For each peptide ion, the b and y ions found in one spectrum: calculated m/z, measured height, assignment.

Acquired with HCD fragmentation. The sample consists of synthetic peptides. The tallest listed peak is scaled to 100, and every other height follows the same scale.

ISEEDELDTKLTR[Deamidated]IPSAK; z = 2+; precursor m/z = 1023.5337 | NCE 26
218.15  2 (y2); 402.23  100 (y4)
515.32  26 (y5); 574.24  3 (b5)
672.40  4 (y6); 703.28  11 (b6)
736.92  4 (y13^2+); 773.45  11 (y7)
794.43  3 (y14^2+); 816.36  4 (b7)
858.95  4 (y15^2+); 886.54  13 (y8)
923.48  4 (y16^2+); 931.39  16 (b8)
966.99  4 (y17^2+); 1032.44  4 (b9)
1115.68  19 (y10); 1160.53  4 (b10)
1230.71  7 (y11); 1273.62  12 (b11)
1343.79  4 (y12); 1374.66  3 (b12)
1644.83  16 (b14)

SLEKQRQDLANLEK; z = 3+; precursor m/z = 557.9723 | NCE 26
147.11  26 (y1); 201.12  27 (b2)
276.16  6 (y2); 330.17  6 (b3)
371.71  5 (b6^2+); 389.24  3 (y3)
435.74  5 (b7^2+); 493.26  25 (b8^2+)
503.28  1 (y4); 543.80  8 (y9^2+)
549.80  5 (b9^2+); 574.32  8 (y5)
585.32  5 (b10^2+); 586.32  3 (b5)
607.83  28 (y10^2+); 642.34  19 (b11^2+)
671.88  43 (y11^2+); 687.40  12 (y6)
698.88  18 (b12^2+); 736.40  100 (y12^2+)
763.40  38 (b13^2+); 792.94  1 (y13^2+)
802.43  3 (y7); 930.49  1 (y8)

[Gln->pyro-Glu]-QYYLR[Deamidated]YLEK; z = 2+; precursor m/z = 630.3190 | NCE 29
147.11  17 (y1); 276.16  19 (y2)
389.24  20 (y3); 411.74  4 (y6^2+)
438.17  65 (b3); 493.27  11 (y7^2+)
551.25  13 (b4); 552.30  100 (y4)
709.39  50 (y5); 822.47  28 (y6)
985.54  4 (y7)

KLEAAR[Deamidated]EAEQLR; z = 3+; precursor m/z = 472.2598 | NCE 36
175.12  47 (y1); 242.19  8 (b2)
288.20  28 (y2); 371.23  12 (b3)
416.26  68 (y3); 442.27  21 (b4)
513.30  42 (b5); 545.30  86 (y4)
616.34  100 (y5); 643.84  1 (y11^2+)
745.38  55 (y6)

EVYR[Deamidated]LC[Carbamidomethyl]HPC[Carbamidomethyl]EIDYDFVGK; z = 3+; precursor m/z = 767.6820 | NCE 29
147.11  6 (y1); 204.13  32 (y2)
229.12  19 (b2); 303.20  9 (y3)
450.27  11 (y4); 565.30  7 (y5)
671.80  37 (y11^2+); 728.36  15 (y6)
740.33  24 (y12^2+); 820.35  50 (y13^2+)
843.39  20 (y7); 876.89  100 (y14^2+)
955.43  12 (y15^2+); 956.47  12 (y8)
1036.96  21 (y16^2+); 1086.50  3 (y17^2+)
1245.55  3 (y10); 1342.60  36 (y11)

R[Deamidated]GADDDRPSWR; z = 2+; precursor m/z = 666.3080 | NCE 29
175.12  11 (y1); 351.20  16 (y5^2+)
408.71  29 (y6^2+); 466.22  27 (y7^2+)
516.20  2 (b5); 523.74  3 (y8^2+)
545.28  19 (y4); 559.25  4 (y9^2+)
579.25  2 (b10^2+); 587.77  100 (y10^2+)
631.23  3 (b6); 701.38  17 (y5)
816.41  7 (y6); 931.44  1 (y7)
1157.50  5 (b10); 1174.52  1 (y10)

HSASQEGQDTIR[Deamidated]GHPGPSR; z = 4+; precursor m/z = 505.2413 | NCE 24
225.10  5 (b2); 256.12  5 (b5^2+)
257.14  6 (y5^2+); 296.14  6 (b3)
320.64  24 (b6^2+); 326.51  2 (y9^3+)
349.15  18 (b7^2+); 354.18  10 (y7^2+)
359.20  1 (y3); 360.20  3 (y10^3+)
383.17  15 (b4); 398.54  2 (y11^3+)
413.18  1 (b8^2+); 432.73  16 (y8^2+)
441.23  6 (y12^3+); 460.23  4 (y13^3+)
470.69  4 (b9^2+); 489.27  26 (y9^2+)
503.25  3 (y14^3+); 511.23  46 (b5)
513.28  22 (y5); 521.22  7 (b10^2+)
539.79  35 (y10^2+); 597.30  100 (y11^2+)
598.62  1 (y17^3+); 640.27  34 (b6)
650.34  2 (y6); 661.33  20 (y12^2+)
689.84  30 (y13^2+); 697.29  16 (b7)
707.36  10 (y7); 753.34  1 (b14^2+)
754.37  6 (y14^2+); 825.35  4 (b8)
864.44  1 (y8); 940.38  2 (b9)

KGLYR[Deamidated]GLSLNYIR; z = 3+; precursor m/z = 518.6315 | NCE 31
175.12  9 (y1); 288.20  6 (y2)
451.27  15 (y3); 462.27  2 (b4)
552.31  3 (b10^2+); 565.31  18 (y4)
628.34  6 (y10^2+); 676.38  3 (b6)
678.39  7 (y5); 684.89  8 (y11^2+)
713.40  100 (y12^2+); 765.43  12 (y6)
789.46  1 (b7); 876.49  1 (b8)
935.53  2 (y8)